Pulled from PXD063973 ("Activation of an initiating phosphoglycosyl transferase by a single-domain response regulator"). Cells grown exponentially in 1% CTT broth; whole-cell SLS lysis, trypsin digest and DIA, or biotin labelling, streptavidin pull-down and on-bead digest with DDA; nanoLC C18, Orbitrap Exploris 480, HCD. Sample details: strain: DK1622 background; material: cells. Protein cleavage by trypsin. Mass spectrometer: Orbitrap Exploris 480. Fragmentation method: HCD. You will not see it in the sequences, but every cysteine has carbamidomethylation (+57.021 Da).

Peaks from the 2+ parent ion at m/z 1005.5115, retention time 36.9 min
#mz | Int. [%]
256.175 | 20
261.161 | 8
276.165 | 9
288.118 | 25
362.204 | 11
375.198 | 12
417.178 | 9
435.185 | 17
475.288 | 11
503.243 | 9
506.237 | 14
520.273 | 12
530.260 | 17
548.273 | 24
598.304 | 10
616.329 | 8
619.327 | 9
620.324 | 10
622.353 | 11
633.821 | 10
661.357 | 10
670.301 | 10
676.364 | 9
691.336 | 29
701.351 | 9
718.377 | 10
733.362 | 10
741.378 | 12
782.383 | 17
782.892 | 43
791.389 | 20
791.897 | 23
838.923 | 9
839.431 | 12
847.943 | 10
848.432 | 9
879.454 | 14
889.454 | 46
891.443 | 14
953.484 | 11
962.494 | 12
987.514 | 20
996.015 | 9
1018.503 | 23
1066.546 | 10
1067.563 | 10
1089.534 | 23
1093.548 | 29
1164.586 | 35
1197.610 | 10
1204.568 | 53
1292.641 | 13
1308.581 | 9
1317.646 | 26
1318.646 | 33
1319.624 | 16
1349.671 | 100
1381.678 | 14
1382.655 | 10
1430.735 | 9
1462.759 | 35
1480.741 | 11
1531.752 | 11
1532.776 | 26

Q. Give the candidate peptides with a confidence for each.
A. SAEFLLGQADVDAAFLSGAK
Estimated confidence: high

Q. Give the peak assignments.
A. b3 = 288.118 | y4 = 362.204 | b4-18 = 417.178 | b4 = 435.185 | y5 = 475.288 | a5 = 520.273 | b5-18 = 530.260 | b5 = 548.273 | y6 = 622.353 | b6 = 661.357 | y7-17 = 676.364 | b7 = 718.377 | y9 = 879.454 | y19-17^2 = 953.484 | y11 = 1093.548 | y12 = 1164.586 | y13 = 1292.641 | b13 = 1317.646 | b13 iso1 = 1318.646 | y14 = 1349.671 | y15 = 1462.759

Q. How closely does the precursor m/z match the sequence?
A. Expected m/z 1005.5126; deviation -1.1 ppm.